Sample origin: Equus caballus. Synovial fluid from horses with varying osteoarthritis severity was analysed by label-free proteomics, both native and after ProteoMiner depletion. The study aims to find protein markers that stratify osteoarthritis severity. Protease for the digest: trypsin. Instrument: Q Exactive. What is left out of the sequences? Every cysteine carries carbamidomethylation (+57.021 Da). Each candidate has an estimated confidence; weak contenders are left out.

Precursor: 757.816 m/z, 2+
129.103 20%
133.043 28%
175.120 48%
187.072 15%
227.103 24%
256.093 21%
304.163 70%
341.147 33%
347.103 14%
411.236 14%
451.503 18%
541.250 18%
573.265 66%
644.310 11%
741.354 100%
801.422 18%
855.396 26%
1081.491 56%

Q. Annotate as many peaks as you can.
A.
175.120  y1 +R
304.163  y2 +E
573.265  y5 +PGD
741.354  y7 +PA
855.396  y8 +N
1081.491  y10 +PE
541.250  y10^2+
187.072  b2 +AD
347.103  b3 +C
227.103  int(PE)
341.147  int(PEN)
133.043  Imm-C(cam)

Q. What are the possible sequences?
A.
* ADCSPENPAPGDER (near certain, 99%)

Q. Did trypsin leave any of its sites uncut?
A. No, none.

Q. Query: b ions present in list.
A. b2 and b3.